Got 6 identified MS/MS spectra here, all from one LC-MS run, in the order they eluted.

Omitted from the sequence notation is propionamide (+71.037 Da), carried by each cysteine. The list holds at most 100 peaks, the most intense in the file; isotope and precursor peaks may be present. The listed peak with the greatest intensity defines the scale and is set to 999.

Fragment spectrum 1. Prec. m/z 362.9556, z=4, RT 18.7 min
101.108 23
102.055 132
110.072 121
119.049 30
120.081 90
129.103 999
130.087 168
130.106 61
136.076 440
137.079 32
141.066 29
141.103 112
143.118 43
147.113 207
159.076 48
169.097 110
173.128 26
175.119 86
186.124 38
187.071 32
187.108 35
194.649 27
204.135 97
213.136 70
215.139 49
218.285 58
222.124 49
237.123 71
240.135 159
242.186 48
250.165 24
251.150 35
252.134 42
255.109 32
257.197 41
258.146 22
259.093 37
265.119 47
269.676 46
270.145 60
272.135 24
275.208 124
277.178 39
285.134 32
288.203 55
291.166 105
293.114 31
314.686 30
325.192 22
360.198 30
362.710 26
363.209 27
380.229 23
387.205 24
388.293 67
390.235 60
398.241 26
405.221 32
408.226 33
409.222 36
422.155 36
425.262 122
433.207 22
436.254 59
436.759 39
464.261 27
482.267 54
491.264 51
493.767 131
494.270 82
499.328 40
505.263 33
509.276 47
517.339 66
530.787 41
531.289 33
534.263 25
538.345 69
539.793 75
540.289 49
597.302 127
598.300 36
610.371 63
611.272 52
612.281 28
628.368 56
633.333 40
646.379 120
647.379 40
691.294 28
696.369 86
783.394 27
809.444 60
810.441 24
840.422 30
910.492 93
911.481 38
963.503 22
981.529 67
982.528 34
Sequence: LEKPATYEEIKK (confidence 99%)
Modified residues: none
Monoisotopic mass: 1447.7922 Da
Bonds covered: 9 of 11
Observed mass: 1447.793 Da
Residues whose order the peaks leave open: L1-K3
Peaks accounted for:
m/z 101.11: immonium K
m/z 102.06: immonium E
m/z 129.10: y1-H2O
m/z 130.09: y1-NH3
m/z 130.11: y1-H2O M+1
m/z 136.08: immonium Y
m/z 137.08: immonium Y M+1
m/z 147.11: y1
m/z 194.65: y3++
m/z 215.14: a2
m/z 250.17: y4-H2O++
m/z 252.13: internal PAT-H2O
m/z 257.20: y2-H2O
m/z 270.15: internal PAT
m/z 275.21: y2
m/z 314.69: y5-H2O++
m/z 360.20: y9+++
m/z 388.29: y3
m/z 398.24: internal KPAT
m/z 405.22: y6++
m/z 422.16: internal YEE
m/z 433.21: internal PATY
m/z 482.27: y8-H2O++
m/z 491.26: y8++
m/z 499.33: y4-H2O
m/z 517.34: y4
m/z 530.79: y9-H2O++
m/z 531.29: y9-H2O++ M+1
m/z 539.79: y9++
m/z 628.37: y5-H2O
m/z 646.38: y5
m/z 647.38: y5 M+1
m/z 691.29: internal PATYEE
m/z 809.44: y6
m/z 810.44: y6 M+1
m/z 910.49: y7
m/z 963.50: y8-H2O
m/z 981.53: y8
m/z 982.53: y8 M+1

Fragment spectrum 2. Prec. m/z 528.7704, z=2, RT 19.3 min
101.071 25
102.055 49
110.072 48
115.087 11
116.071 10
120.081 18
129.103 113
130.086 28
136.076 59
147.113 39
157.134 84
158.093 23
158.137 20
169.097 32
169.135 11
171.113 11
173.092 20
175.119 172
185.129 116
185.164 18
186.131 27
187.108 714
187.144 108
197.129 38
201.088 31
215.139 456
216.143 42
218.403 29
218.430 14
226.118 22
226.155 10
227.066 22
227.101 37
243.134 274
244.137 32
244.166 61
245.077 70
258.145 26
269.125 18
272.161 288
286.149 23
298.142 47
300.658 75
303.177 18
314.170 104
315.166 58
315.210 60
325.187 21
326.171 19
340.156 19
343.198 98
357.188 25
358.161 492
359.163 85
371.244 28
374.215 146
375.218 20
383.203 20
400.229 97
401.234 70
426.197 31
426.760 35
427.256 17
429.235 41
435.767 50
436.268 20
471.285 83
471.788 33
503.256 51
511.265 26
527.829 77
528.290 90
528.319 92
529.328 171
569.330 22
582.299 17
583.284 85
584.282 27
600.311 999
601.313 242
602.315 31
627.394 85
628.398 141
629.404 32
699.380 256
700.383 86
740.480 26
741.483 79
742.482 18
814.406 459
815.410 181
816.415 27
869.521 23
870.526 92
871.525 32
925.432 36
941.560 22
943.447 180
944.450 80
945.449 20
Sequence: IEDVPEAQR (confidence 99%)
Modified residues: none
Monoisotopic mass: 1055.5247 Da
Bonds covered: 8 of 8
Observed mass: 1055.526 Da
Residues whose order the peaks leave open: none
Peaks accounted for:
m/z 101.07: immonium Q
m/z 102.06: immonium E
m/z 158.09: y1-NH3
m/z 169.14: internal VP-CO
m/z 173.09: internal EA-CO
m/z 175.12: y1
m/z 197.13: internal VP
m/z 201.09: internal EA
m/z 215.14: a2
m/z 216.14: a2 M+1
m/z 227.07: internal ED-H2O
m/z 227.10: internal PE
m/z 243.13: b2
m/z 244.14: b2 M+1
m/z 245.08: internal ED
m/z 286.15: y2-NH3
m/z 298.14: internal PEA
m/z 300.66: y5++
m/z 303.18: y2
m/z 326.17: internal VPE
m/z 357.19: y3-NH3
m/z 358.16: b3
m/z 359.16: b3 M+1
m/z 374.22: y3
m/z 375.22: y3 M+1
m/z 426.20: internal PEAQ
m/z 503.26: y4
m/z 582.30: y5-H2O
m/z 583.28: y5-NH3
m/z 584.28: y5-NH3 M+1
m/z 600.31: y5
m/z 601.31: y5 M+1
m/z 602.32: y5 M+2
m/z 699.38: y6
m/z 700.38: y6 M+1
m/z 814.41: y7
m/z 815.41: y7 M+1
m/z 816.42: y7 M+2
m/z 925.43: y8-H2O
m/z 943.45: y8
m/z 944.45: y8 M+1
m/z 945.45: y8 M+2
Another precursor seems to contribute: LAEIVKPQR (2+), giving b2 185.13, b3 314.17, y3 400.23, b4 427.26, y5 627.39, y6 740.48, y7 869.52

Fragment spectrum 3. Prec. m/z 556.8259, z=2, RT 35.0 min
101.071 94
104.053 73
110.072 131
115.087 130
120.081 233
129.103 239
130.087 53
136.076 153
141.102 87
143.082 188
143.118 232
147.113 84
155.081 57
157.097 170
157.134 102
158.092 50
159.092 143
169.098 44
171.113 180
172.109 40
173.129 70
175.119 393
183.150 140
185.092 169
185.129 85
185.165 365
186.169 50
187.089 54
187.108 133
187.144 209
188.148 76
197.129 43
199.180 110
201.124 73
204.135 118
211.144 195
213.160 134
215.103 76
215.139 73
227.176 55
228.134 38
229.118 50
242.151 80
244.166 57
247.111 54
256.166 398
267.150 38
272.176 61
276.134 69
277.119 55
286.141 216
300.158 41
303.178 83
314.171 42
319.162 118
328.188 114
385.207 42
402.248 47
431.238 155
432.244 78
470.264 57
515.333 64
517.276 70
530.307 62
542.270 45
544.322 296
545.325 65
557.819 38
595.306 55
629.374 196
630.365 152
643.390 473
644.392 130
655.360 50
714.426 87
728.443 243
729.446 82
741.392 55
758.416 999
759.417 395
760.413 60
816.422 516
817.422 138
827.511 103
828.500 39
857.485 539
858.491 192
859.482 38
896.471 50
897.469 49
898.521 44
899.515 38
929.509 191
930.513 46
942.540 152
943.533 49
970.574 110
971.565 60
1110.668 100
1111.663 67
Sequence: AALVDVLQQR (confidence 99%)
Modified residues: none
Monoisotopic mass: 1111.6350 Da
Bonds covered: 8 of 9
Observed mass: 1111.637 Da
Residues whose order the peaks leave open: none
Peaks accounted for:
m/z 101.07: immonium Q
m/z 115.09: a2
m/z 143.08: b2
m/z 158.09: y1-NH3
m/z 175.12: y1
m/z 256.17: b3
m/z 303.18: y2
m/z 314.17: internal VDV
m/z 328.19: internal LVD
m/z 431.24: y3
m/z 432.24: y3 M+1
m/z 470.26: b5
m/z 544.32: y4
m/z 545.33: y4 M+1
m/z 643.39: y5
m/z 644.39: y5 M+1
m/z 741.39: y6-NH3
m/z 758.42: y6
m/z 759.42: y6 M+1
m/z 857.49: y7
m/z 858.49: y7 M+1
m/z 970.57: y8

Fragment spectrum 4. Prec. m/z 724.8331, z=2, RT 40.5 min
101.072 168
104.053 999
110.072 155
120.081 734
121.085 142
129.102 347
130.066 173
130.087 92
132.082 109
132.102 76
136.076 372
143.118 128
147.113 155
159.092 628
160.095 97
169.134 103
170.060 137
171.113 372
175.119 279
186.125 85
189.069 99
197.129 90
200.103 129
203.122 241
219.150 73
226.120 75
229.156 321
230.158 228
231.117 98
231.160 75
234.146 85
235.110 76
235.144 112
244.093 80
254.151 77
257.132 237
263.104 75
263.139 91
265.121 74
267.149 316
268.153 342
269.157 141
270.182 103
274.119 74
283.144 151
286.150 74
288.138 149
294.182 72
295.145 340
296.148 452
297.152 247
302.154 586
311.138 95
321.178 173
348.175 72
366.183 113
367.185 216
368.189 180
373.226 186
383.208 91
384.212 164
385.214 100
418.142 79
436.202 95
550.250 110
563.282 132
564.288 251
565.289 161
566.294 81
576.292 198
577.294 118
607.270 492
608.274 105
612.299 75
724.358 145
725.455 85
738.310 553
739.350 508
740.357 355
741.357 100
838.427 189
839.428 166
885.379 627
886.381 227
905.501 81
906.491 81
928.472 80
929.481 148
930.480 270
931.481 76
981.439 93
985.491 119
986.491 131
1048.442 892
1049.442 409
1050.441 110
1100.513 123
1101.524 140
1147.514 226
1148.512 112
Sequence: LGMVYFMGNDSSK (confidence 99%)
Modified residues: none
Monoisotopic mass: 1447.6476 Da
Bonds covered: 11 of 12
Observed mass: 1447.652 Da
Residues whose order the peaks leave open: L1-G2
Peaks accounted for:
m/z 104.05: immonium M
m/z 120.08: immonium F
m/z 121.09: immonium F M+1
m/z 129.10: y1-H2O
m/z 130.09: y1-NH3
m/z 136.08: immonium Y
m/z 143.12: a2
m/z 147.11: y1
m/z 171.11: b2
m/z 189.07: internal GM
m/z 203.12: internal MV-CO
m/z 231.12: internal MV
m/z 234.15: y2
m/z 235.14: internal VY-CO
m/z 263.14: internal VY
m/z 283.14: internal YF-CO
m/z 288.14: internal GMV
m/z 302.15: b3
m/z 311.14: internal YF
m/z 321.18: y3
m/z 383.21: b4-H2O
m/z 418.14: internal MGND
m/z 436.20: y4
m/z 550.25: y5
m/z 564.29: b5
m/z 565.29: b5 M+1
m/z 566.29: b5 M+2
m/z 607.27: y6
m/z 608.27: y6 M+1
m/z 738.31: y7
m/z 885.38: y8
m/z 886.38: y8 M+1
m/z 1048.44: y9
m/z 1049.44: y9 M+1
m/z 1050.44: y9 M+2
m/z 1147.51: y10
m/z 1148.51: y10 M+1

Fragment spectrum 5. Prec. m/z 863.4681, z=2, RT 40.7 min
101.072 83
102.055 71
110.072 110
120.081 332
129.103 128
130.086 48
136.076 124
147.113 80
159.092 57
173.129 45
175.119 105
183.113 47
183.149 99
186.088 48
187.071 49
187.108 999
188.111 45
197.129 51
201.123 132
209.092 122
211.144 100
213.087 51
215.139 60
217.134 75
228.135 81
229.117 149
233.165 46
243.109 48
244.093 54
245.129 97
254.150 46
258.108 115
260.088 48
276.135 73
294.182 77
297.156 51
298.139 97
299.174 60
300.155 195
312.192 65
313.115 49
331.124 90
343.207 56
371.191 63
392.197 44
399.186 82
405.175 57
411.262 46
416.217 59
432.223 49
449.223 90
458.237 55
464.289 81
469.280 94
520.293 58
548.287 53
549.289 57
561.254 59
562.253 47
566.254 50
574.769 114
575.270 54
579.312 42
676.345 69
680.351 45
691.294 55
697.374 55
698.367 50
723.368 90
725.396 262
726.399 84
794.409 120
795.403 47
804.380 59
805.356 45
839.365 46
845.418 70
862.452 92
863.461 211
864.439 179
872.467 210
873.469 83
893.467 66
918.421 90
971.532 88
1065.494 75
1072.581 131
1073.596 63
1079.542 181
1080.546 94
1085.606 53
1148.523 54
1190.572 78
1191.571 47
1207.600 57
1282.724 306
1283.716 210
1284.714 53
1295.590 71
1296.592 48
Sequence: LSDGAPLTVFPGEVPAR (confidence 99%)
Modified residues: none
Monoisotopic mass: 1724.9097 Da
Bonds covered: 8 of 16
Observed mass: 1724.922 Da
Residues whose order the peaks leave open: L1-S2, D3-A5, P6-L7, P11-V14, P15-A16
Peaks accounted for:
m/z 102.06: immonium E
m/z 120.08: immonium F
m/z 173.13: a2
m/z 175.12: y1
m/z 183.11: b2-H2O
m/z 201.12: b2
m/z 244.09: internal DGA
m/z 260.09: internal SDG
m/z 294.18: internal PLT-H2O
m/z 298.14: b3-H2O
m/z 312.19: internal PLT
m/z 331.12: internal SDGA
m/z 343.21: y3
m/z 411.26: internal PLTV
m/z 697.37: y14-NH3++
m/z 725.40: y7
m/z 726.40: y7 M+1
m/z 863.46: precursor++
m/z 872.47: y8
m/z 873.47: y8 M+1
m/z 971.53: y9
m/z 1072.58: y10
m/z 1282.72: y12

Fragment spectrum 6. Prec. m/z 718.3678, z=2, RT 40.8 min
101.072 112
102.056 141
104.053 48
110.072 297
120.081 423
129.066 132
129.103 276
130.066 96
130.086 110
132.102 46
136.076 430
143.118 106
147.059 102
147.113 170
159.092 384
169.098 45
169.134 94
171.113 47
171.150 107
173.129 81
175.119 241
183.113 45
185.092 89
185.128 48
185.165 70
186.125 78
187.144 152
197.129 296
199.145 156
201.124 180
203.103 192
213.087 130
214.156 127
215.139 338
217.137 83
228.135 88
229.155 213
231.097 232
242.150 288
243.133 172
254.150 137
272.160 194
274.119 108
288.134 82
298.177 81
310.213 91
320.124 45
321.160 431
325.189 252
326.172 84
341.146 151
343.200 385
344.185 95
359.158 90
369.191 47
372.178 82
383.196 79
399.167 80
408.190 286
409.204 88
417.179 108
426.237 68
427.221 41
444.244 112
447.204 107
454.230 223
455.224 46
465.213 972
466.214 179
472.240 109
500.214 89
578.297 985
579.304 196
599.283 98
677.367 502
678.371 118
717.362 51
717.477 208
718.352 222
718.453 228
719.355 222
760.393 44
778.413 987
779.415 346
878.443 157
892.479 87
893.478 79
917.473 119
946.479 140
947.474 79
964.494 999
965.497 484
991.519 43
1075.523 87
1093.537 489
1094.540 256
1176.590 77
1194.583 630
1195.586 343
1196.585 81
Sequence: AGITEWTVLGSCK (confidence 99%)
Modified residues: only the fixed ones
Monoisotopic mass: 1434.7177 Da
Bonds covered: 11 of 12
Observed mass: 1434.721 Da
Residues whose order the peaks leave open: A1-G2
Peaks accounted for:
m/z 101.07: a2
m/z 102.06: immonium E
m/z 129.07: b2
m/z 129.10: y1-H2O
m/z 130.09: y1-NH3
m/z 143.12: internal GI-CO
m/z 147.11: y1
m/z 159.09: immonium W
m/z 171.11: internal GI
m/z 173.13: internal TV-CO
m/z 183.11: internal TV-H2O
m/z 187.14: internal IT-CO
m/z 197.13: internal IT-H2O
m/z 201.12: internal TV
m/z 203.10: internal TE-CO
m/z 213.09: internal TE-H2O
m/z 214.16: a3
m/z 215.14: internal IT
m/z 231.10: internal TE
m/z 242.15: b3
m/z 254.15: internal GIT-H2O
m/z 272.16: internal GIT
m/z 288.13: internal WT
m/z 321.16: y2
m/z 325.19: b4-H2O
m/z 343.20: b4
m/z 399.17: internal TEW-H2O
m/z 408.19: y3
m/z 417.18: internal TEW
m/z 444.24: a5
m/z 447.20: y4-H2O
m/z 454.23: b5-H2O
m/z 465.21: y4
m/z 466.21: y4 M+1
m/z 472.24: b5
m/z 578.30: y5
m/z 579.30: y5 M+1
m/z 677.37: y6
m/z 678.37: y6 M+1
m/z 778.41: y7
m/z 779.42: y7 M+1
m/z 946.48: y8-H2O
m/z 964.49: y8
m/z 965.50: y8 M+1
m/z 1075.52: y9-H2O
m/z 1093.54: y9
m/z 1094.54: y9 M+1
m/z 1194.58: y10
m/z 1195.59: y10 M+1
m/z 1196.59: y10 M+2

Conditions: Digestion of the proteins employed trypsin. Note that the instrument was Q Exactive.